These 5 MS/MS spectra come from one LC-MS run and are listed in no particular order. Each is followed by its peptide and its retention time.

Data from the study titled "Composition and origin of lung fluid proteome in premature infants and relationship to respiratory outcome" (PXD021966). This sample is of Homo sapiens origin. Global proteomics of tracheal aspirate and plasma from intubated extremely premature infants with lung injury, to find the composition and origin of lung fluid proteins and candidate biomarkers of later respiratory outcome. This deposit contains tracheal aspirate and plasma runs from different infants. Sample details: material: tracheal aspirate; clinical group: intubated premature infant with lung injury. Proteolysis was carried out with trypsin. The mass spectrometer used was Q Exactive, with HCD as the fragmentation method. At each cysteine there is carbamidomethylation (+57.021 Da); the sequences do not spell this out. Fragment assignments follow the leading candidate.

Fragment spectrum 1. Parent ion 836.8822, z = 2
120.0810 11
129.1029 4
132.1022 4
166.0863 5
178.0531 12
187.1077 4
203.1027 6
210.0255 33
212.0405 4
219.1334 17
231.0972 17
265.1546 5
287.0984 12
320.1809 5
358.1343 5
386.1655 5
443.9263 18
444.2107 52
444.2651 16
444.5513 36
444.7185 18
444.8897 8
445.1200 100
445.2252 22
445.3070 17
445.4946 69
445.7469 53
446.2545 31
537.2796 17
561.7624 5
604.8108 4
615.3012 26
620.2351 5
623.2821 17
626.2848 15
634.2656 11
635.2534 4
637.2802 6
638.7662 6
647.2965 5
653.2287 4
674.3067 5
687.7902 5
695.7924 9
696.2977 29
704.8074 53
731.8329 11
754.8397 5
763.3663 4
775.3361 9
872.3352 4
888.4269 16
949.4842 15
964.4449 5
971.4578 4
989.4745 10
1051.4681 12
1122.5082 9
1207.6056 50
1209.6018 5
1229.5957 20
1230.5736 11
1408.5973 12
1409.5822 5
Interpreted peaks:
| m/z | ion |
|---|---|
| 166.09 | y1 +F |
| 265.15 | y2 +V |
| 637.28 | y12(2+) |
| 537.28 | b5 |
| 763.37 | b7 +PE |
| 964.44 | b9 +SN |
| 1051.47 | b10 +S |
| 1122.51 | b11 +A |
| 561.76 | b11(2+) |
| 647.30 | b13(2+) +GN |
| 1408.60 | b14 +D |
| 704.81 | b14(2+) |
| 695.79 | b14-H2O(2+) |
| 696.30 | b14-NH3(2+) |
| 120.08 | immonium F |
Top candidate: LGTQHPESNSAGNDVF
Chance of being right: 0.99
Recorded at 48.5 min

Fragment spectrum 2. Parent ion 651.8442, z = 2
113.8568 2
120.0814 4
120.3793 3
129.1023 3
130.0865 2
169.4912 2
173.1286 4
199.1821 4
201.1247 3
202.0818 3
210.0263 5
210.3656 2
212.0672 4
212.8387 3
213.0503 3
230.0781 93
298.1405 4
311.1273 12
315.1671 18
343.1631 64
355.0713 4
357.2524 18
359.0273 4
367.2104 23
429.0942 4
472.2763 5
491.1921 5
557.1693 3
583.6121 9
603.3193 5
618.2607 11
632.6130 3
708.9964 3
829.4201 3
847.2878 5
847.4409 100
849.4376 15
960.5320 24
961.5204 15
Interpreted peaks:
| m/z | ion |
|---|---|
| 357.25 | y3 +PLK |
| 472.28 | y4 +D |
| 603.32 | y5 +M |
| 847.44 | y7 +PF |
| 960.53 | y8 +L |
| 230.08 | b2 +DN |
| 343.16 | b3 +I |
| 129.10 | y1-H2O |
| 130.09 | y1-NH3 |
| 212.07 | b2-H2O |
| 213.05 | b2-NH3 |
| 202.08 | a2 |
| 315.17 | a3 |
| 120.08 | immonium F |
Top candidate: DNILPFMDPLK
Chance of being right: 0.99
Recorded at 86.5 min

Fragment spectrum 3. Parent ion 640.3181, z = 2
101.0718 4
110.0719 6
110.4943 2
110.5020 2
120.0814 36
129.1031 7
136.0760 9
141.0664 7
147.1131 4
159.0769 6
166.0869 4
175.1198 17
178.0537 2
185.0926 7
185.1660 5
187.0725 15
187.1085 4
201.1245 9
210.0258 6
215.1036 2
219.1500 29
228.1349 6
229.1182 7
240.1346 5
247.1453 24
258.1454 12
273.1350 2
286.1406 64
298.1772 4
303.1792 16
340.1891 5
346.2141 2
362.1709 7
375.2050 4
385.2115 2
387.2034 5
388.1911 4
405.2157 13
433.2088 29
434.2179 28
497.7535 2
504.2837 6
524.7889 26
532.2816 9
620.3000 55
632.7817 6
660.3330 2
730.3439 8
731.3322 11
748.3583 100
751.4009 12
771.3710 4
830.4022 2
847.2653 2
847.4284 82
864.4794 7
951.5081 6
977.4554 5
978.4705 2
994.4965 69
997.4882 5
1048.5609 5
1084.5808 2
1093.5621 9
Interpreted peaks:
| m/z | ion |
|---|---|
| 175.12 | y1 +R |
| 303.18 | y2 +Q |
| 434.22 | y3 +M |
| 620.30 | y4 +W |
| 748.36 | y5 +Q |
| 847.43 | y6 +V |
| 994.50 | y7 +F |
| 497.75 | y7(2+) |
| 1093.56 | y8 +V |
| 187.07 | b2 +AD |
| 286.14 | b3 +V |
| 433.21 | b4 +F |
| 532.28 | b5 +V |
| 660.33 | b6 +Q |
| 977.46 | b8 +WM |
| 731.33 | y5-NH3 |
| 830.40 | y6-NH3 |
| 159.08 | a2 |
| 258.15 | a3 |
| 405.22 | a4 |
| 504.28 | a5 |
| 187.11 | internal DV-CO |
| 215.10 | internal DV |
| 219.15 | internal VF-CO |
| 228.13 | internal VQ |
| 247.15 | internal VF |
| 346.21 | internal VFV |
| 362.17 | internal DVF |
| 375.21 | internal FVQ |
| 101.07 | immonium Q |
| 120.08 | immonium F |
Top candidate: ADVFVQWMQR
Chance of being right: 0.99
Recorded at 72.2 min

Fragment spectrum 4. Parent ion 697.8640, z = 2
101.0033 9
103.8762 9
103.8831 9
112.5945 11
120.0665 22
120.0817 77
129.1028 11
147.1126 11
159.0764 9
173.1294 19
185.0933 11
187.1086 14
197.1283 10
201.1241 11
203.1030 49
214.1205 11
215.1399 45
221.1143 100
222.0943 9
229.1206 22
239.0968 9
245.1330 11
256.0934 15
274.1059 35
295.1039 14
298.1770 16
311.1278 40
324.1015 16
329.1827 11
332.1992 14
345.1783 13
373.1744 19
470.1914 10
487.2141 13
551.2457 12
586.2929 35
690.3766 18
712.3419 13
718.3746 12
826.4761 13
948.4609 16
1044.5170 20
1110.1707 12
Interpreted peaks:
| m/z | ion |
|---|---|
| 120.07 | y1 +T |
| 221.11 | y2 +T |
| 159.08 | b2 +GT |
| 274.11 | b3 +D |
| 373.17 | b4 +V |
| 487.21 | b5 +N |
| 586.29 | b6 +V |
| 948.46 | b9 +FNT |
| 203.10 | y2-H2O |
| 256.09 | b3-H2O |
| 470.19 | b5-NH3 |
| 1044.52 | b10-NH3 |
| 345.18 | a4 |
| 197.13 | internal TI-H2O |
| 214.12 | internal VN |
| 215.14 | internal TI |
| 329.18 | internal NTI |
| 120.08 | immonium F |
Top candidate: GTDVNVFNTILTT
Chance of being right: 0.99
Recorded at 88.3 min

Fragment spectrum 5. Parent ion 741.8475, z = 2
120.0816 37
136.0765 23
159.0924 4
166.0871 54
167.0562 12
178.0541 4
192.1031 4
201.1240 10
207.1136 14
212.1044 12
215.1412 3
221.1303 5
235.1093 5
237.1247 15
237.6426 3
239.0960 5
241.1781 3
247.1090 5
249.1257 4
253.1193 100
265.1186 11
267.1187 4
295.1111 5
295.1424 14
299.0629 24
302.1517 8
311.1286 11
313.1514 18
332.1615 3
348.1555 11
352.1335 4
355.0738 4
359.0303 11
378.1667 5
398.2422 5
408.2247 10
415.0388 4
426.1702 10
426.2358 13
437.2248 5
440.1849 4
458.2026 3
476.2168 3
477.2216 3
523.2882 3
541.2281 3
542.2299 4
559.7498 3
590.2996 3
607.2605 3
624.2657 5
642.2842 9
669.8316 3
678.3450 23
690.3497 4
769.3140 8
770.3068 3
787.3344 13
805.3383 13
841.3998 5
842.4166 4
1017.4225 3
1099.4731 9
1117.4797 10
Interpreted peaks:
| m/z | ion |
|---|---|
| 166.09 | y1 +F |
| 253.12 | y2 +S |
| 678.35 | y6 |
| 841.40 | y7 +Y |
| 265.12 | b2 +YT |
| 642.28 | b5 +TFE |
| 805.34 | b6 +Y |
| 1117.48 | b9 +PNT |
| 235.11 | y2-H2O |
| 247.11 | b2-H2O |
| 348.16 | b3-H2O |
| 624.27 | b5-H2O |
| 787.33 | b6-H2O |
| 1099.47 | b9-H2O |
| 237.12 | a2 |
| 201.12 | internal IS |
| 212.10 | internal PN |
| 215.14 | internal TI |
| 221.13 | internal TF-CO |
| 249.13 | internal TF |
| 295.14 | internal PNT-H2O |
| 313.15 | internal PNT |
| 378.17 | internal TFE |
| 426.24 | internal PNTI |
| 440.18 | internal FEY |
| 476.22 | internal YPNT |
| 541.23 | internal TFEY |
| 120.08 | immonium F |
| 136.08 | immonium Y |
Top candidate: YTTFEYPNTISF
Chance of being right: 0.99
Recorded at 85.1 min